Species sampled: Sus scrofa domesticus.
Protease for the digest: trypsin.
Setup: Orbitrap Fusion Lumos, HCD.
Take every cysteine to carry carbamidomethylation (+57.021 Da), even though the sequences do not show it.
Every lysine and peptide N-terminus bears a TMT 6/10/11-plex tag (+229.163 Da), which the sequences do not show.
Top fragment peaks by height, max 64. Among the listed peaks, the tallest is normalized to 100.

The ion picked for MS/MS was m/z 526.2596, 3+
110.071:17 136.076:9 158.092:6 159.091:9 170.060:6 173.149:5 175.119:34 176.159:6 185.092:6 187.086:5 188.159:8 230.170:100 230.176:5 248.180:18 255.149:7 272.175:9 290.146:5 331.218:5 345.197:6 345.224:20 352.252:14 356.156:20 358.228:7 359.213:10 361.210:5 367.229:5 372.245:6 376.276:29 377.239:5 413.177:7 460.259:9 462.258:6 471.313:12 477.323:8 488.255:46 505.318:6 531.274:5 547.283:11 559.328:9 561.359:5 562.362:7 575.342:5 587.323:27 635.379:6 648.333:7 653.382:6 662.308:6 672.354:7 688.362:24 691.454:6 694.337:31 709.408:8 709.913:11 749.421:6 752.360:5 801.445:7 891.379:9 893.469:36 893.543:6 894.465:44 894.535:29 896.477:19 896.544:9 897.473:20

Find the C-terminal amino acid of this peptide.
Arginine, R.

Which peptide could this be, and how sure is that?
{"EEVVGGDDSDGLR": "99%"}

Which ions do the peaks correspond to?
ion	m/z
y1	175.119
y3	345.224
y5	547.283
y6	662.308
y9	891.379
b1	359.213
b2	488.255
b3	587.323
y1-NH3	158.092
a1	331.218
a3	559.328
whole tag	230.170